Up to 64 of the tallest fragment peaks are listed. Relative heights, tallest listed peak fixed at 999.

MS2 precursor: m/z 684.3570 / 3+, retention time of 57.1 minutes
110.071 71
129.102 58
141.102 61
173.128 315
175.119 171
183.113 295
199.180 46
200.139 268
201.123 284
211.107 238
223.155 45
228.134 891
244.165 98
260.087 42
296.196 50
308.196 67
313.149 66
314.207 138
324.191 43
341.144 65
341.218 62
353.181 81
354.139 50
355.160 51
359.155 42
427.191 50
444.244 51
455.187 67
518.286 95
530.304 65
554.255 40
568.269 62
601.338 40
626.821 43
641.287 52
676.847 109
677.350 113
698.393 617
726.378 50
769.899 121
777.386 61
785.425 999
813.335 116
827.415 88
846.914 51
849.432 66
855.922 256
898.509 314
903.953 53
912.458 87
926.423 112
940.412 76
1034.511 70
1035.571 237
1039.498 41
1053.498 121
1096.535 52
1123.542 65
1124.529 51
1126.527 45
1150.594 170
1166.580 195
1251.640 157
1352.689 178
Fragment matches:
y1+ +R 175.119
y5+ 530.304
y6+ +A 601.338
y7+ +P 698.393
y8+ +S 785.425
y9+ +I 898.509
y10+ +H 1035.571
y10++ 518.286
y11+ +D 1150.594
y12+ +T 1251.640
y13+ +T 1352.689
y13++ 676.847
y14++ +V 726.378
y15++ +S 769.899
y16++ +D 827.415
y17++ +G 855.922
y18++ +L 912.458
b2+ +LN 228.134
b3+ +L 341.218
b17++ 846.914
y18-NH3++ 903.953
b2-NH3+ 211.107
b3-NH3+ 324.191
b11-H2O++ 568.269
a2+ 200.139
VT-CO internal 173.128
VT-H2O internal 183.113
VT internal 201.123
GDS internal 260.087
SPAG internal 313.149
TDH internal 354.139
GDSV internal 359.155
TTDH internal 455.187
Imm-H 110.071
y13++ M+1 677.350
Interpretation: LNLGDSVTTDHISPAGNIAR
Match confidence: 0.99
Close rivals: none
Modified residues: none
Monoisotopic mass: 2050.0443 Da
Precursor error: +2.4 ppm
Cleavages seen: 16 of 19
Protein match: Cytoplasmic aconitate hydratase (ACO1, P21399)
Position in protein: 669-688

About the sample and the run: The sample analysed here came from Homo sapiens. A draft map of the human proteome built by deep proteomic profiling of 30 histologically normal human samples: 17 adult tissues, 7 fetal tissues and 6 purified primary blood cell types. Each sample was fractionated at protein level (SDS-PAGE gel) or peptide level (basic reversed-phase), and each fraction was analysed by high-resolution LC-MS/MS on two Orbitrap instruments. The spectra were recorded with HCD fragmentation.